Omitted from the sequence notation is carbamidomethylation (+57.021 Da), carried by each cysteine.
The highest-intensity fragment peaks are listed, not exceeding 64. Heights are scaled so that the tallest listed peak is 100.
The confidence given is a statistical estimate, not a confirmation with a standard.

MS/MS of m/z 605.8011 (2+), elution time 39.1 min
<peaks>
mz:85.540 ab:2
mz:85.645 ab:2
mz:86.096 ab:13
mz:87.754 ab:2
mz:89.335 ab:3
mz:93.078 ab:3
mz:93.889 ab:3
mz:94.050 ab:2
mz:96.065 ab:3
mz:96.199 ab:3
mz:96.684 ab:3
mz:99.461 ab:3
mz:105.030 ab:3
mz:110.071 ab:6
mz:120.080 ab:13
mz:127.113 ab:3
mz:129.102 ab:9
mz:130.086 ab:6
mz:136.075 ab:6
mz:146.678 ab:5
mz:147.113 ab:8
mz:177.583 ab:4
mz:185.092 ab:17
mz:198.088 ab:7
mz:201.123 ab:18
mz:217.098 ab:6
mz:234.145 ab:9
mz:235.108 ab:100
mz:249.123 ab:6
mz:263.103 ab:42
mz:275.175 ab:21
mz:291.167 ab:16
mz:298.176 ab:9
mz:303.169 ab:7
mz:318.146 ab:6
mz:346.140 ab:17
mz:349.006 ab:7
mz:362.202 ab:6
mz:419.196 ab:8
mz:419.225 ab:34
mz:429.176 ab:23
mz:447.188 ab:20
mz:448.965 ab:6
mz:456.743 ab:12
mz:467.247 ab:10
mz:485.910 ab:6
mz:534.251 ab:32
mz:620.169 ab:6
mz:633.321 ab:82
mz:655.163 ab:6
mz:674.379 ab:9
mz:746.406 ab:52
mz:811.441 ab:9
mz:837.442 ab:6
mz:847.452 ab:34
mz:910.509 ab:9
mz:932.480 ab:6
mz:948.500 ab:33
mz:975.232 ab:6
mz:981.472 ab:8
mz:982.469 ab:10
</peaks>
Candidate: DFTTIVDGAGSK (50%); or DFTTLVDGAGSK (50%)
Explained peaks, taking the likeliest candidate:
  235.108 a(2)
  633.321 y(7)
  746.406 y(8)
  263.103 b(2)
  847.452 y(9)
  419.225 y(5)
  948.500 y(10)
  534.251 y(6)
  447.188 b(4)-H2O
  346.140 b(3)-H2O
  291.167 y(3)
  86.096 imm(L/I)
  120.080 imm(F)
  129.102 y(1)-H2O
  234.145 y(2)
  147.113 y(1)
  249.123 internal FT
  362.202 y(4)
  130.086 y(1)-NH3

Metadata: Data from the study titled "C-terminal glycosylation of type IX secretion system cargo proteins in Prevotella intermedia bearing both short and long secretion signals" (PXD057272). The sample originates from Prevotella intermedia ATCC 25611 = DSM 20706. Cleavage enzyme: trypsin. The mass spectrometer was Orbitrap Fusion Lumos.